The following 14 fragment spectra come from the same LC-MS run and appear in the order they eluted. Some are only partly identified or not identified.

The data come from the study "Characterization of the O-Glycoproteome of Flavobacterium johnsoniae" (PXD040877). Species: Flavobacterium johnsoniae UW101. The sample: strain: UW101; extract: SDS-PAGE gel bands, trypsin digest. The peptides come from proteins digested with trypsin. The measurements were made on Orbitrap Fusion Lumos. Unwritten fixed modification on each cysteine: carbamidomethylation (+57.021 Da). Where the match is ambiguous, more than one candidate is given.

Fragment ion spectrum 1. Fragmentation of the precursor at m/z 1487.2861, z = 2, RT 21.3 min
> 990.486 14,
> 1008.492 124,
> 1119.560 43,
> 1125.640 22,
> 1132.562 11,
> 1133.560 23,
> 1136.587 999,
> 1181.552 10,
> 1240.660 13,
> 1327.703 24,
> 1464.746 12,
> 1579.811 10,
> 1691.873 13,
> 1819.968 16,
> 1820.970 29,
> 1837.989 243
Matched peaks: 1136.587 y10, 1837.989 b16, 1119.560 y10-17, 1820.970 b16-17, 1819.968 b16-18, 1691.873 b15-18
Possible sequences:
1) RAIIDSSIYYTNQALKFNTVVNDSLK | 0.60
2) another sequence or form | 0.40

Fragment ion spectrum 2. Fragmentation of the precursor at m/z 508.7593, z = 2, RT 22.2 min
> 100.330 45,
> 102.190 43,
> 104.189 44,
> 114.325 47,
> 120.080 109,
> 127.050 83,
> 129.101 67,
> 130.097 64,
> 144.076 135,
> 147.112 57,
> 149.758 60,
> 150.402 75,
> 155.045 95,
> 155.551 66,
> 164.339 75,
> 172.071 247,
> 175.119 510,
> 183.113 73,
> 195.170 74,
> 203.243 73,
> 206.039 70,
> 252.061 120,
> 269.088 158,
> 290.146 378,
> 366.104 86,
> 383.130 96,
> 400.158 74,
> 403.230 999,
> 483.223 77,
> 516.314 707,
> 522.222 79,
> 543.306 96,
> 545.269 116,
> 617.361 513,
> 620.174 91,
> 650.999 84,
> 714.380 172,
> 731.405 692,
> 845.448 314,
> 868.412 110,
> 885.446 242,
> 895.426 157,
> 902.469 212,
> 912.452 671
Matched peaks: 403.230 y3, 516.314 y4, 731.405 y6, 617.361 y5, 175.119 y1, 290.146 y2, 845.448 y7, 172.071 b2, 885.446 y8-17, 902.469 y8, 714.380 y6-17, 269.088 b3-17, 144.076 a2, 383.130 b4-17, 155.045 b2-17, 400.158 b4
Possible sequences:
1) NGNNTILDR | 0.99
Precursor mass error: -0.6 ppm
Matched intensity: 66%

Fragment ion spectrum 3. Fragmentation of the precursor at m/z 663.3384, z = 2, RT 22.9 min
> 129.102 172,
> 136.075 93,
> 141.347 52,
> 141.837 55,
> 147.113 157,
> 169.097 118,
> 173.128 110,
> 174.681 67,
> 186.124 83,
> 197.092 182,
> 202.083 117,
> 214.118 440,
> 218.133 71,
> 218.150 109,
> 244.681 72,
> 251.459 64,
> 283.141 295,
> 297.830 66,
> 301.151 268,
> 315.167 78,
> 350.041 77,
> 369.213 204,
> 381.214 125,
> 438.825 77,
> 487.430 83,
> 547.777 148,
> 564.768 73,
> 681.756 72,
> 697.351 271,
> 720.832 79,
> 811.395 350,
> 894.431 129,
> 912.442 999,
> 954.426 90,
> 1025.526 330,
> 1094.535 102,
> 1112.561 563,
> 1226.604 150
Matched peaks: 912.442 y8, 1112.561 y10, 214.118 b2, 811.395 y7, 1025.526 y9, 283.141 b3-18, 697.351 y6, 301.151 b3, 197.092 b2-17, 129.102 y1-18, 147.113 y1, 1226.604 y11, 547.777 y10-18^2, 894.431 y8-18, 381.214 y3, 202.083 int. NS, 218.150 y2, 136.075 immonium Y, 186.124 a2, 315.167 int. NSL
Possible sequences:
1) VNSLTNTNTYAK | 0.99
Precursor mass error: -0.0 ppm
Matched intensity: 77%

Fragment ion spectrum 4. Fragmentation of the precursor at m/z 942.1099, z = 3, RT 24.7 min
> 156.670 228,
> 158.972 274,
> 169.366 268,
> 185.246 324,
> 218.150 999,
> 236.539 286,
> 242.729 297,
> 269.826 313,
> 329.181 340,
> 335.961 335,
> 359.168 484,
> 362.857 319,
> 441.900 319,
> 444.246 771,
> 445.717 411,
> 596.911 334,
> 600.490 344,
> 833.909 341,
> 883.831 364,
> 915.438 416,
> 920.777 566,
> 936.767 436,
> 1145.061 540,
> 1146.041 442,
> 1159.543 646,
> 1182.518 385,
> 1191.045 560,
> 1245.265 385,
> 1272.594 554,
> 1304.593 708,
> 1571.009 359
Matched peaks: 218.150 y2, 444.246 y4, 920.777 precursor-64^3, 1191.045 b21^2, 359.168 b3, 1182.518 b21-17^2, 329.181 y3-18
Possible sequences:
1) RSDNESVVSNGNM[Oxidation]YTIRPNTEPEAK | 0.60
2) another sequence or form | 0.40

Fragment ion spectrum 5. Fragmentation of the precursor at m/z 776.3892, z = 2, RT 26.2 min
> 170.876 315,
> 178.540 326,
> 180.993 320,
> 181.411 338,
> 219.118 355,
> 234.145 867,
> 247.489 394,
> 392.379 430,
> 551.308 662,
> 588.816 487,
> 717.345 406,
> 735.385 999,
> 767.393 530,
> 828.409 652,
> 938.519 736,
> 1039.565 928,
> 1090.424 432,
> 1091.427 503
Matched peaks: 1039.565 y9, 234.145 y2, 938.519 y8, 767.393 precursor-18^2, 588.816 y10^2
Possible sequences:
1) EVM[Oxidation]HTYVVETLSK | 0.90
Precursor mass error: -0.8 ppm
Matched intensity: 37%

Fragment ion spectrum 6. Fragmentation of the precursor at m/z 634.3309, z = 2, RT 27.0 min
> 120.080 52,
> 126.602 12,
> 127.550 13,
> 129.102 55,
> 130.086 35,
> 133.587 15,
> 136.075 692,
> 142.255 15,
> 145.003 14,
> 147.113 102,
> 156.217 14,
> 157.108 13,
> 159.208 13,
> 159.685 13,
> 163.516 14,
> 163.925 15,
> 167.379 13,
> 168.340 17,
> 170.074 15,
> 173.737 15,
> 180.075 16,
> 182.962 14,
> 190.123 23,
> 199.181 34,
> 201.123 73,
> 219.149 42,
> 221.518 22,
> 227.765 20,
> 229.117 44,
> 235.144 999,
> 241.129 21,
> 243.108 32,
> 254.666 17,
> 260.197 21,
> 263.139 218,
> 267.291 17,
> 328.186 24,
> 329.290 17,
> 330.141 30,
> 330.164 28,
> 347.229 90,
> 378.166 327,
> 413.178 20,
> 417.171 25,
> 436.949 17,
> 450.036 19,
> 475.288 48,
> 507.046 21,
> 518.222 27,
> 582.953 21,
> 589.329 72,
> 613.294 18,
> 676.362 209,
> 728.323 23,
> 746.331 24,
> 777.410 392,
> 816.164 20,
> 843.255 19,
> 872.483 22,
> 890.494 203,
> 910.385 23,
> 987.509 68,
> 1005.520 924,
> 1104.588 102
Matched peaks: 235.144 a2, 1005.520 y9, 136.075 immonium Y, 777.410 y7, 378.166 b3, 263.139 b2, 676.362 y6, 890.494 y8, 147.113 y1, 1104.588 y10, 347.229 y3, 201.123 int. SI, 589.329 y5, 987.509 y9-18, 129.102 y1-18, 475.288 y4, 229.117 int. DL, 130.086 y1-17, 243.108 int. NQ, 330.141 int. SNQ, 330.164 int. DLT, 417.171 int. SNQS, 328.186 int. VDL, 872.483 y8-18, 260.197 y2
Possible sequences:
1) YVDLTSNQSIK | 0.99
Precursor mass error: +1.3 ppm
Matched intensity: 86%

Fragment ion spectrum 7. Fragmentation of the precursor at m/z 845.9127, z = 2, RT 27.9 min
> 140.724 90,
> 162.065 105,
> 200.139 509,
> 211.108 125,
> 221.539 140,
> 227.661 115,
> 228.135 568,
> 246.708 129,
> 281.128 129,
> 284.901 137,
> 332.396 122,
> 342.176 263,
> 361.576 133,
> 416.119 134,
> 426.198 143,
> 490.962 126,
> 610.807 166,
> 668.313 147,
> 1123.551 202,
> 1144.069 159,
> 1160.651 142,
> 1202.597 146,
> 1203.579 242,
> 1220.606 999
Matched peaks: 1220.606 y10, 228.135 b2, 200.139 a2, 342.176 b3, 1203.579 y10-17, 1123.551 y9, 610.807 y10^2, 1202.597 y10-18, 211.108 b2-17
Possible sequences:
1) NLNEPNSYFNHTLK | 0.90
Precursor mass error: -0.1 ppm
Matched intensity: 62%

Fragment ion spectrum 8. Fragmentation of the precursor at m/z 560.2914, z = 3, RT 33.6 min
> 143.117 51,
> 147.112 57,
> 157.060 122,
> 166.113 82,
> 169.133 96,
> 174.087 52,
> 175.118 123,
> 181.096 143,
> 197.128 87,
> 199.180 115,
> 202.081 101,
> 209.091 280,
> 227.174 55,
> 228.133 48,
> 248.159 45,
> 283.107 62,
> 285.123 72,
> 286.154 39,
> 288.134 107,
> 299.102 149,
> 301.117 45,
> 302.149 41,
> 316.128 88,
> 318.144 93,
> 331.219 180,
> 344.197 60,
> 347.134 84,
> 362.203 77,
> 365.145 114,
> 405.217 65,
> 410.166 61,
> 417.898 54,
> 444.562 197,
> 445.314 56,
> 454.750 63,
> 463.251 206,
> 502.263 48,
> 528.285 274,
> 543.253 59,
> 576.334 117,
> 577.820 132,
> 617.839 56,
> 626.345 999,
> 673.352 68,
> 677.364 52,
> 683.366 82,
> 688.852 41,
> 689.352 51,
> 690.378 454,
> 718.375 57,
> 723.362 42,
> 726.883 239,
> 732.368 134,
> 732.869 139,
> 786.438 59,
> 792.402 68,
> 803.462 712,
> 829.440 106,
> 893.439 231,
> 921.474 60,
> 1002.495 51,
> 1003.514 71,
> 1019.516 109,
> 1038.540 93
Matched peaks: 626.345 y10^2, 209.091 b2-18, 528.285 y8^2, 726.883 y12^2, 463.251 int. VYSL, 331.219 y2, 577.820 y9^2, 175.118 y1, 1038.540 y8-17, 683.366 y11^2, 166.113 y2^2, 792.402 y6-17, 405.217 y6^2, 454.750 y7^2, 410.166 b4-18, 344.197 int. PVF, 718.375 y12-17^2
Possible sequences:
1) EPSNPVFVYSLDRR | 0.99
Precursor mass error: +2.9 ppm
Matched intensity: 38%

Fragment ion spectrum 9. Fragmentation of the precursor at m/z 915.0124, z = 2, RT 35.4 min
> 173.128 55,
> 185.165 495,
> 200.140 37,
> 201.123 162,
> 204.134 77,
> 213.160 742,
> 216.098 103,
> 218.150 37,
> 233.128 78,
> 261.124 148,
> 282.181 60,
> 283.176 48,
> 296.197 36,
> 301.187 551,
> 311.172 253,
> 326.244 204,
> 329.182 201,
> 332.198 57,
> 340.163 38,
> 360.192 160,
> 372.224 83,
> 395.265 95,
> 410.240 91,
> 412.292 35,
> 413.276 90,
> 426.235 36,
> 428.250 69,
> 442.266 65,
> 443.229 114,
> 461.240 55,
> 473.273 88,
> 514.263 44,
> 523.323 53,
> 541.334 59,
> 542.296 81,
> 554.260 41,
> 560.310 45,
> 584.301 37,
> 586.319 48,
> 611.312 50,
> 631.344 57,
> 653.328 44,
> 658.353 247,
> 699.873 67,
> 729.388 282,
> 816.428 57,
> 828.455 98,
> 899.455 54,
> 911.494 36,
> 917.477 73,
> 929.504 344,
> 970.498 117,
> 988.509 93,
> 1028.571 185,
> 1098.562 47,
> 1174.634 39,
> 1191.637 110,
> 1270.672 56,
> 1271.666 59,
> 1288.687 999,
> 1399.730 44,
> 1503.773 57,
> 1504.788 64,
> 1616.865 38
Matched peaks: 1288.687 y13, 213.160 b2, 301.187 y3, 185.165 a2, 929.504 y10, 729.388 y8, 311.172 int. LSQ-18, 658.353 y7, 326.244 b3, 329.182 int. LSQ, 1028.571 y11, 201.123 int. LS, 360.192 int. PYV, 261.124 int. PY, 1191.637 y12, 216.098 int. SQ, 828.455 y9, 395.265 b4-18, 413.276 b4, 473.273 y5, 372.224 y4, 233.128 int. PY-28, 204.134 y2, 428.250 int. VLSQ, 699.873 y14-18^2, 1504.788 y15 isotope, 541.334 b5, 1271.666 y13-17, 1503.773 y15, 631.344 int. PYVTVA, 1270.672 y13-18, 461.240 int. PYVT, 173.128 int. LS-28, 523.323 b5-18, 283.176 y3-18, 560.310 int. PYVTV, 1399.730 y14-17, 1616.865 y16, 584.301 y6-17, 911.494 y10-18, 426.235 int. LSQP
Possible sequences:
1) LVLSQPYVTVAGQTAPGK | 0.99
Precursor mass error: +0.4 ppm
Matched intensity: 83%

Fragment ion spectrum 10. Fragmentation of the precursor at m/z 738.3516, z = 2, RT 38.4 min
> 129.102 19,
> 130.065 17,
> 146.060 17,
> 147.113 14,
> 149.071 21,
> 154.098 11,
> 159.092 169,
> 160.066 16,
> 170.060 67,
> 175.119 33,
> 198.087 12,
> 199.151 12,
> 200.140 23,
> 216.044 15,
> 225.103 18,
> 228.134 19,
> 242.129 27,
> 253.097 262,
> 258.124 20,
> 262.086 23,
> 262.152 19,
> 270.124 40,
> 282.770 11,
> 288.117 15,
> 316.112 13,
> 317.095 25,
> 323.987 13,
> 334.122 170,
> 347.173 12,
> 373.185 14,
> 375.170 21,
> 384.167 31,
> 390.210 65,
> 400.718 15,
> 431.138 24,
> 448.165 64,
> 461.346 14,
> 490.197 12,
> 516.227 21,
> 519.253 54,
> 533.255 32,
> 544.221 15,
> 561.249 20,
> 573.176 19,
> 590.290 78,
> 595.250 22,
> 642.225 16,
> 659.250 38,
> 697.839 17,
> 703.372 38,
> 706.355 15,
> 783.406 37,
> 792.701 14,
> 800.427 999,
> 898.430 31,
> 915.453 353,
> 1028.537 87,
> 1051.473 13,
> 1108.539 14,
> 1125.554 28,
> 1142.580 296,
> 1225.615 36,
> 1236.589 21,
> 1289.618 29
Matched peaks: 800.427 y7, 915.453 y8, 1142.580 y10, 334.122 b2, 159.092 immonium W, 1028.537 y9, 590.290 y5, 390.210 y3, 448.165 b3, 519.253 y4, 270.124 b2-64, 703.372 y6, 659.250 b5-17, 783.406 y7-17, 1225.615 y11-64, 175.119 y1, 533.255 a4, 384.167 b3-64, 898.430 y8-17, 1289.618 y11, 1125.554 y10-17, 431.138 b3-17, 200.140 int. NI-28, 262.086 int. M[Oxidation]N, 375.170 int. M[Oxidation]NI, 561.249 b4, 262.152 y2, 228.134 int. NI, 706.355 precursor-64^2, 544.221 b4-17, 400.718 y7^2, 373.185 y3-17, 316.112 b2-18, 490.197 int. M[Oxidation]NID
Possible sequences:
1) WM[Oxidation]NIDPLAEQSR | 0.99
Precursor mass error: +0.8 ppm
Matched intensity: 79%

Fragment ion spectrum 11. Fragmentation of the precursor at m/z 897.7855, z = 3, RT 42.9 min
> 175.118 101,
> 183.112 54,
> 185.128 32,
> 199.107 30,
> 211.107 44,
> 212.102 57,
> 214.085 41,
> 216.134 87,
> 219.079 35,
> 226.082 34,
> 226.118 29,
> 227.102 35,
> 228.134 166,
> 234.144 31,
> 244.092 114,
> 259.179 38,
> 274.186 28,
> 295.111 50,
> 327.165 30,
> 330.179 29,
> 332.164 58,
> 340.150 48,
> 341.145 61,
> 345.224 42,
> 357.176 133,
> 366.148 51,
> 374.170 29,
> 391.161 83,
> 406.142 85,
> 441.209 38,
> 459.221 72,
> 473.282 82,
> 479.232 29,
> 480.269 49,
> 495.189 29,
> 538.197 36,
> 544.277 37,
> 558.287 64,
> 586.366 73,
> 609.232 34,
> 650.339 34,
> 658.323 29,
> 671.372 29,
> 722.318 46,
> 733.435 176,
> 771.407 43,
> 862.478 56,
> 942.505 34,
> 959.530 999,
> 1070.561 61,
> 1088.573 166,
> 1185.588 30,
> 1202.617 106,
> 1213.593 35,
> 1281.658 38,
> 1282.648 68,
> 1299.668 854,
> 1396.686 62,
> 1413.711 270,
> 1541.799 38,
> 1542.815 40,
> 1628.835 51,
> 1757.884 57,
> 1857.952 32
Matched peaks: 959.530 y8, 1299.668 y11, 1413.711 y12, 733.435 y6, 228.134 b2, 1088.573 y9, 357.176 b3, 244.092 int. NE, 1202.617 y10, 175.118 y1, 216.134 int. SK, 391.161 int. NEF, 473.282 y4, 586.366 y5, 459.221 int. ESKN, 1282.648 y11-17, 1396.686 y12-17, 341.145 int. PNE, 1070.561 y9-18, 332.164 int. M[Oxidation]AL, 212.102 int. NP, 1757.884 y15, 862.478 y7, 366.148 int. FM[Oxidation]A, 1628.835 y14, 295.111 int. FM[Oxidation], 480.269 y8^2, 340.150 b3-17, 722.318 b6, 211.107 b2-17, 771.407 y13^2, 345.224 y3, 1542.815 y13 isotope, 1541.799 y13, 1281.658 y11-18, 538.197 int. NEFM[Oxidation], 227.102 int. EP, 219.079 int. M[Oxidation]A, 942.505 y8-17, 226.082 int. NE-18, 650.339 y11^2, 185.128 int. AL, 1185.588 y10-17, 199.107 int. EP-28, 374.170 int. PEF, 479.232 int. FM[Oxidation]AL, 330.179 int. SKN, 495.189 int. EFM[Oxidation]A, 658.323 b6-64, 274.186 y2
Possible sequences:
1) INEFM[Oxidation]ALVESKNPNEPEFLQAVR | 0.99
Precursor mass error: -1.0 ppm
Matched intensity: 90%

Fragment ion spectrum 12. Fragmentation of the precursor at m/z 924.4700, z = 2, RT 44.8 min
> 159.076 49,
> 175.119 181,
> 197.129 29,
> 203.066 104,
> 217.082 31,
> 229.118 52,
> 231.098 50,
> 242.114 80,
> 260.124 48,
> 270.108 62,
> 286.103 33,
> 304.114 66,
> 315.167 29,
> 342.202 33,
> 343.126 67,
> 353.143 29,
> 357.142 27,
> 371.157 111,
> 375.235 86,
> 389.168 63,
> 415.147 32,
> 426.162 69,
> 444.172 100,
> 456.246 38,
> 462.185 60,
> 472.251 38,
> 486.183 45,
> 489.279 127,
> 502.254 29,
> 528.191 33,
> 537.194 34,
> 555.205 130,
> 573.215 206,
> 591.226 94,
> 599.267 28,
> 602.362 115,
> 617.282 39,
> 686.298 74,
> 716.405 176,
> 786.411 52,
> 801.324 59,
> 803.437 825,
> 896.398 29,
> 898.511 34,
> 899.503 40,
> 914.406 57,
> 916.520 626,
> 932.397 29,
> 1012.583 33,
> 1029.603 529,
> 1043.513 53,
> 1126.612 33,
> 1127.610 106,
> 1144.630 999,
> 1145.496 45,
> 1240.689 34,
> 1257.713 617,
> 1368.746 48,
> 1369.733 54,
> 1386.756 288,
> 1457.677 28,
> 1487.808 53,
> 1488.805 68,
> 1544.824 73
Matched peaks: 1144.630 y10, 803.437 y7, 916.520 y8, 1257.713 y11, 1029.603 y9, 1386.756 y12, 573.215 b6-18, 175.119 y1, 716.405 y6, 489.279 y4, 602.362 y5, 1127.610 y10-17, 203.066 b2, 444.172 b5-18, 591.226 b6, 375.235 y3, 242.114 int. TGT-18, 686.298 b7-18, 1544.824 y14, 1488.805 y13 isotope, 343.126 b4-18, 304.114 b3, 389.168 int. TGTE, 462.185 b5, 801.324 b8-18, 914.406 b9-18, 1369.733 y12-17, 1487.808 y13, 786.411 y7-17, 229.118 int. ID, 231.098 int. TE, 159.076 int. TG, 260.124 int. TGT, 1368.746 y12-18, 899.503 y8-17, 472.251 y4-17, 898.511 y8-18, 1240.689 y11-17, 1012.583 y9-17, 286.103 b3-18, 342.202 int. IDL, 1126.612 y10-18, 217.082 int. DT, 315.167 int. LSN
Possible sequences:
1) SDTGTEIDLLSNLNSLR | 0.99
Precursor mass error: -1.0 ppm
Matched intensity: 88%

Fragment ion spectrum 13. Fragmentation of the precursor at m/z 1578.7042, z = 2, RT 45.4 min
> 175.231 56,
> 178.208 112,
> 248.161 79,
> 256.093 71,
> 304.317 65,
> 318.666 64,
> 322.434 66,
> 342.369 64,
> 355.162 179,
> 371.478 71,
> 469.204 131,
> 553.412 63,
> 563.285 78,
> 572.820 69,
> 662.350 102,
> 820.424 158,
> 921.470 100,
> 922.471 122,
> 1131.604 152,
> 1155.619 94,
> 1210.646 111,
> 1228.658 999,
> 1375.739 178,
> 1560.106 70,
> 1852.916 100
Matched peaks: 1228.658 y11, 355.162 int. PEQ, 1375.739 y12, 820.424 y7, 1131.604 y10, 469.204 int. PEQN, 1210.646 y11-18, 662.350 y5, 921.470 y8, 248.161 y2, 563.285 y4, 256.093 b3-18
Possible sequences:
1) DSAEPEQNPDSAETM[Oxidation]YFPPLTGTVWETK | 0.90
Precursor mass error: +0.7 ppm
Matched intensity: 70%

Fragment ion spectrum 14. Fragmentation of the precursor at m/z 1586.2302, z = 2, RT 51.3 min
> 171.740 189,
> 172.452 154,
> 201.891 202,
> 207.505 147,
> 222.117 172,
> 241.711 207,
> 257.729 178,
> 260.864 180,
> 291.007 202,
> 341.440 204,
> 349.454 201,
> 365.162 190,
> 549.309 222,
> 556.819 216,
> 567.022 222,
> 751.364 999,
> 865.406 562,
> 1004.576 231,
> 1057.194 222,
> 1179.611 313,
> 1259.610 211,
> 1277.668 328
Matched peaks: 751.364 y7, 865.406 y8, 1277.668 y12
Possible sequences:
1) CMLQM[Oxidation]TNYM[Oxidation]GEGAYIVVSLINPSGAYEK | 0.20
2) CM[Oxidation]LQM[Oxidation]TNYMGEGAYIVVSLINPSGAYEK | 0.20
3) CM[Oxidation]LQMTNYM[Oxidation]GEGAYIVVSLINPSGAYEK | 0.20
4) another sequence or form | 0.40
Positional isomers that this scan does not fully resolve.